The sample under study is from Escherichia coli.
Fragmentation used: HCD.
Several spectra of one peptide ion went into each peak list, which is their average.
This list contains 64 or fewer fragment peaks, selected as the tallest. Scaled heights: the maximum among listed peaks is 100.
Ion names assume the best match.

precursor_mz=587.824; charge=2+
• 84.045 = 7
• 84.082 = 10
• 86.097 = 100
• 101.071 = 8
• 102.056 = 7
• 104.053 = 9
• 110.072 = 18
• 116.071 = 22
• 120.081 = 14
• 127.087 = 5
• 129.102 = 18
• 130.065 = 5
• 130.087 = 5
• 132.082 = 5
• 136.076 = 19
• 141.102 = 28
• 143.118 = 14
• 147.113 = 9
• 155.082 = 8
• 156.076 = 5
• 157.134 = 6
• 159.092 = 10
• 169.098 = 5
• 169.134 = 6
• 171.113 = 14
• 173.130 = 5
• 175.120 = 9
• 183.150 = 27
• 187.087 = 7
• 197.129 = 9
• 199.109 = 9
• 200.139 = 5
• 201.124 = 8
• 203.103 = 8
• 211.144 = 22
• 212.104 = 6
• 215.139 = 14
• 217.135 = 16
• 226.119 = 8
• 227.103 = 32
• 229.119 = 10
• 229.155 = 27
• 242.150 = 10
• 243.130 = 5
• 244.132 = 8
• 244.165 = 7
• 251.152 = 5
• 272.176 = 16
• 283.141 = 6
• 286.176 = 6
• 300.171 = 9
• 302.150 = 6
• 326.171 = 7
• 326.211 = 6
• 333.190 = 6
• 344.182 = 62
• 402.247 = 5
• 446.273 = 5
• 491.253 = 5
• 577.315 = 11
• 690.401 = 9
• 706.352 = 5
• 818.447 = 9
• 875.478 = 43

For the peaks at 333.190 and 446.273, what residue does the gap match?
The interval measures 113.083 and matches leucine or isoleucine (L/I), residue mass 113.084.

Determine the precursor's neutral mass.
First m/z − 1.00728, then × 2: 1173.633 Da.

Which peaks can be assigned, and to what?
175.120 [y1 +R] | 333.190 [y3 +AS] | 446.273 [y4 +I] | 577.315 [y5 +M] | 690.401 [y6 +L] | 875.478 [y8 +GQ] | 300.171 [b2 +LW] | 272.176 [a2] | 84.045 [imm Q-NH3] | 86.097 [imm L/I] | 101.071 [imm Q] | 104.053 [imm M] | 159.092 [imm W]

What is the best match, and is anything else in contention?
  LWGQLMIASR | 99%

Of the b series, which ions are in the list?
b2.

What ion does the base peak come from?
That peak, m/z 86.097, is imm L/I: the immonium ion of leucine or isoleucine.

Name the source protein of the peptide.
Voltage-dependent anion channel-forming protein YneE (yneE, P76146), residues 85 to 94.

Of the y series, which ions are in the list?
y1, y3, y4, y5, y6 and y8.